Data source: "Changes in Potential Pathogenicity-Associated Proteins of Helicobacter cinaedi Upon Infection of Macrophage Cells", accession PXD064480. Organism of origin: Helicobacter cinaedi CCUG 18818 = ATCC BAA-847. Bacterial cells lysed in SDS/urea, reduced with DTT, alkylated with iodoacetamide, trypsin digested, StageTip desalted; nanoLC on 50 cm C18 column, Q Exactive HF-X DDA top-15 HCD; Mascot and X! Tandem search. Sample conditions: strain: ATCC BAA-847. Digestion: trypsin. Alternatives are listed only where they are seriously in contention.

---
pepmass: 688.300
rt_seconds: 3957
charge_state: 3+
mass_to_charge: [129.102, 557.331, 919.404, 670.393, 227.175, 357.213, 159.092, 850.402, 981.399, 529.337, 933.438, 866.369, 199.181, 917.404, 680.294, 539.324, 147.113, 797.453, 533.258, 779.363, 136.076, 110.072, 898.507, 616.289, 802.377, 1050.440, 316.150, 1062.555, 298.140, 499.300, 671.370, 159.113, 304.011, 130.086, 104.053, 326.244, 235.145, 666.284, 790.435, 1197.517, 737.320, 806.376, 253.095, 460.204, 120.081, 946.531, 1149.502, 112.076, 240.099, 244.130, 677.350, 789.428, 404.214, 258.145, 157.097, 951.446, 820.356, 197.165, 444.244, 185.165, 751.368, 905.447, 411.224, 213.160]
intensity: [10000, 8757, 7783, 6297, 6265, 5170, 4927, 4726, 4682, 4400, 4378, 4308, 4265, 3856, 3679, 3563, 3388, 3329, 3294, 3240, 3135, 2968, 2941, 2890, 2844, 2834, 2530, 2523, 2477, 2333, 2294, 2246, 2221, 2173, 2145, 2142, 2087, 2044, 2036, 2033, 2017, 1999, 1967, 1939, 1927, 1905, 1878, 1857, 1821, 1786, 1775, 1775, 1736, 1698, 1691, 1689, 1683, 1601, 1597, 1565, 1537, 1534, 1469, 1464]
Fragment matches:
y1 +K: 147.113
y3 +QE: 404.214
y4 +E: 533.258
y5 +M(ox): 680.294
y6 +W: 866.369
y7 +D: 981.399
b8: 779.363
b9 +A: 850.402
b10 +T: 951.446
b12 +MD: 1197.517
y1-H2O: 129.102
y1-NH3: 130.086
y2-H2O: 258.145
y5-CH4SO: 616.289
y6-CH4SO: 802.377
y7-CH4SO: 917.404
b10-H2O: 933.438
a8: 751.368
internal AAT: 244.130
immonium M: 104.053
immonium H: 110.072
immonium W: 159.092
Potential peptides:
1) IGEVHDGAATMDWM(ox)EQEK (firm, 99%)
Elemental formula: C86H131N23O32S2
Calculated mass: 2061.8772 Da
Share of listed intensity explained: 39%
Cleavages seen: 9 of 17
From protein: Elongation factor G (fusA, A0AAI8MNR2)
Residues: 40-57
Order taken from the database: I1-A8, Q16-E17